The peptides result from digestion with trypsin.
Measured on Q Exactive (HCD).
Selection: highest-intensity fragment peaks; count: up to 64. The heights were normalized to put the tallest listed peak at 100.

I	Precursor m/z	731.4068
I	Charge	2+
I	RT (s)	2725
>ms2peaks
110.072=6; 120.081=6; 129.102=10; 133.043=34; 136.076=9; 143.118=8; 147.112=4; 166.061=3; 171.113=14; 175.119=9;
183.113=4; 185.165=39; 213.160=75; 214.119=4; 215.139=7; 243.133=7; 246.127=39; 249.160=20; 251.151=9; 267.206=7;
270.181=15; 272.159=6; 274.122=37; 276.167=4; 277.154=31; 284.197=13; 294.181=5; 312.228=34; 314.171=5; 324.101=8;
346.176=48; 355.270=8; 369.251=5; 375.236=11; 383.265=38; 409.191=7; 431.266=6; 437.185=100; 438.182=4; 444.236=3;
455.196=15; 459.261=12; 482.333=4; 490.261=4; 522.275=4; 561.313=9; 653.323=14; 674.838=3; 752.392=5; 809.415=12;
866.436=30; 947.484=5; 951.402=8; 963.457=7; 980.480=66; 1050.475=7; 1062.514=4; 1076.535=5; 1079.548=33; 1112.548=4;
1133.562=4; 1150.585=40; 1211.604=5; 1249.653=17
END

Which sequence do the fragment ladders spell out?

A neutral mass of 1460.799 Da follows from the precursor at m/z 731.4068 with charge 2+.

y ladder, starting at 19.018 for water plus a proton, read from the C-terminus:
y1 175.119: +156.101 = R
y2 276.167: +101.048 = T
y3 375.236: +99.069 = V
y4 490.261: +115.025 = D
y5 653.323: +163.062 = Y
y6 752.392: +99.069 = V
y7 809.415: +57.023 = G
y8 866.436: +57.021 = G
y9 980.480: +114.044 = N
y10 1079.548: +99.068 = V
y11 1150.585: +71.037 = A
y12 1249.653: +99.068 = V
From: last y ion; to: whole peptide (MH+); difference: 212.15 = a gap (could be L/I + V, in either order)

b ions read from the N-terminal end; the starting point is a proton (1.007):
b2 213.160: +212.153 = a gap (could be L/I + V, in either order)
b3 312.228: +99.068 = V
b4 383.265: +71.037 = A
b5 482.333: +99.068 = V

Reading, N- to C-terminus: [212.153]VAVNGGVYDVTR (unresolved stretches are given as masses).

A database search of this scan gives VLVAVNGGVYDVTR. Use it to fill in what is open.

The gap of 212.153 is VL, calculated 212.152.
Whole peptide: calculated 1460.799 Da, measured 1460.799.

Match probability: 99%
Ion assignments:
mz,ion
136.076,immonium Y
143.118,int. VA-28
171.113,int. VA
175.119,y1
185.165,a2
213.160,b2
214.119,int. VN
270.181,int. VAV
276.167,y2
284.197,int. LVA
312.228,b3
355.270,a4
375.236,y3
383.265,b4
482.333,b5
490.261,y4
653.323,y5
752.392,y6
809.415,y7
866.436,y8
963.457,y9-17
980.480,y9
1062.514,y10-17
1079.548,y10
1133.562,y11-17
1150.585,y11
1249.653,y12